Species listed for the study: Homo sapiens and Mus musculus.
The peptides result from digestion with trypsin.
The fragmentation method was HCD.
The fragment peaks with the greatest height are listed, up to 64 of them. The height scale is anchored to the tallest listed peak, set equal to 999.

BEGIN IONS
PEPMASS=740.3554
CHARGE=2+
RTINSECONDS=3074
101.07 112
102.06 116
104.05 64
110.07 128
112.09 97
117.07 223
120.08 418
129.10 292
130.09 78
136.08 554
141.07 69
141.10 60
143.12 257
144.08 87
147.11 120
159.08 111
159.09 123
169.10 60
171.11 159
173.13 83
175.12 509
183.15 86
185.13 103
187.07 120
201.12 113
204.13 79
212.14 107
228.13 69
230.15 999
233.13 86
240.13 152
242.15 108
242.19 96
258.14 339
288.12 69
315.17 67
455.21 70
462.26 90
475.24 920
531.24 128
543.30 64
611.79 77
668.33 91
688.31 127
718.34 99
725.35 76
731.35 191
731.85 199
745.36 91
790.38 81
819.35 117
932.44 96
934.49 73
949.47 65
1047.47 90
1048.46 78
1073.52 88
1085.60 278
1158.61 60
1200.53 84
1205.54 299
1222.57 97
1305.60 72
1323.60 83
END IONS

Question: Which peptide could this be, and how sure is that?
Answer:
  (cam)-SLGTDLMNEMRR, probability 85%

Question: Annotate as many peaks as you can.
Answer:
175.12 y1
462.26 y3
949.47 y7
475.24 y7²⁺
1222.57 y10
611.79 y10²⁺
668.33 y11²⁺
258.14 b2
315.17 b3
531.24 b5
1305.60 b11
688.31 y5-NH3
819.35 y6-NH3
932.44 y7-NH3
1047.47 y8-NH3
1205.54 y10-NH3
240.13 b2-H2O
117.07 a1
230.15 a2
731.35 precursor-H2O²⁺
731.85 precursor-NH3²⁺
141.07 int(GT-H2O)
143.12 int(LG-CO)
159.08 int(GT)
171.11 int(LG)
102.06 immonium E
104.05 immonium M
112.09 immonium R-NH3

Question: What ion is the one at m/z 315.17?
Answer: mz=315.17; ion=b3; description=the first 3 residues (SLG), charge 1+

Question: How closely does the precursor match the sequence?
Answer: Using the theoretical m/z of 740.3558, one obtains an error of -0.5 ppm.